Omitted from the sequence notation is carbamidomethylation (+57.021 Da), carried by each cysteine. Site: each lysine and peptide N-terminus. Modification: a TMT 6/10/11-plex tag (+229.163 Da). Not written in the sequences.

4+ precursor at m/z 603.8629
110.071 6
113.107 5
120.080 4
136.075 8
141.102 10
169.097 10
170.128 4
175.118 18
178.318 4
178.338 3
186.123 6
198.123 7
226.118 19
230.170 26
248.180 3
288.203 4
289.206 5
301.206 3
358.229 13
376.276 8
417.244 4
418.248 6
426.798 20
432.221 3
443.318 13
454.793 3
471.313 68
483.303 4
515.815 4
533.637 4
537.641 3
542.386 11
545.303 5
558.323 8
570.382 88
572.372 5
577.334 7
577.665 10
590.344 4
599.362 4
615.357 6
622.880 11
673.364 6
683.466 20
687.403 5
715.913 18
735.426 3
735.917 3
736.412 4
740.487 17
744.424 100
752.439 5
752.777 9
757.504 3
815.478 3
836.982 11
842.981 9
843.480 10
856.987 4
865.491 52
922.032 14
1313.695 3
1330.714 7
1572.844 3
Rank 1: VGLVIGR(cit)GGETIKQLQER
How sure: 85%
Elemental formula: C100[13C]8H188N28[15N]2O31 | Mass error: -1.7 ppm | Intensity explained: 28% | Bonds covered: 9 of 17 | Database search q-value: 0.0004 | Species: Homo sapiens | Precursor neutral mass: 2411.422 Da | Residues the ladder does not order: V1-R7, T11-I12, Q16-E17
Fragment annotation:
744.42	y11 2+
230.17	tag ion
175.12	y1
715.91	y10 2+
622.88	y8 2+
673.36	y5
687.40	y9 2+
545.30	y4
515.82	y6 2+
483.30	b8-NH3 2+
599.36	p-H2O 4+
736.41	y11-NH3 2+ isotope
735.43	y11-H2O 2+
432.22	y3
454.79	b7-NH3 2+
735.92	y11-NH3 2+

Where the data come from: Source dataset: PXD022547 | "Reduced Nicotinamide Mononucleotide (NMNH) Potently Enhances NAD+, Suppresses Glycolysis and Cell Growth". The sample analysed here came from Homo sapiens. The enzyme used for digestion was trypsin. Spectra were recorded on Orbitrap Fusion Lumos using HCD fragmentation.